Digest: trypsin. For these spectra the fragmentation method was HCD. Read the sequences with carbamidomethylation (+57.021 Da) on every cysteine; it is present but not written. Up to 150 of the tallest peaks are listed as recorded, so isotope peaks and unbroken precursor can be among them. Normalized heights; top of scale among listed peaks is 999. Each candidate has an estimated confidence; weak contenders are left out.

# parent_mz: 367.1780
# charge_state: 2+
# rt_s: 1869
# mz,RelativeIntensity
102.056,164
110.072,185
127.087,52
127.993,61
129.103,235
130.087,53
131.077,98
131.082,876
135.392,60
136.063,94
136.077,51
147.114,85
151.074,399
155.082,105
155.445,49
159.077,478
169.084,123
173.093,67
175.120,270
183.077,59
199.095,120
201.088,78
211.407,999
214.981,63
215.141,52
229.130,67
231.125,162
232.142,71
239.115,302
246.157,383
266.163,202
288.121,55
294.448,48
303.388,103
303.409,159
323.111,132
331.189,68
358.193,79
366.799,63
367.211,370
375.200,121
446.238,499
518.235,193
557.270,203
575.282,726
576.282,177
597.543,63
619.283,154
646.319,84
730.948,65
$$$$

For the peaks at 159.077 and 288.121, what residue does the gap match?
Gap of 129.044 observed, consistent with residue mass 129.043 for glutamate (E).

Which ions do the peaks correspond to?
102.06: imm E, 131.08: a2, 159.08: b2, 173.09: AE-CO internal, 175.12: y1, 183.08: AE-H2O internal, 201.09: AE internal, 229.13: y2-NH3, 246.16: y2, 288.12: b3, 375.20: y3, 446.24: y4, 557.27: y5-H2O, 575.28: y5, 576.28: y5 13C, 646.32: y6

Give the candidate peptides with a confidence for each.
SAEAEAR - 0.99

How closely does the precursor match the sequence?
From the calculated m/z, 367.1774, an error of +1.7 ppm follows.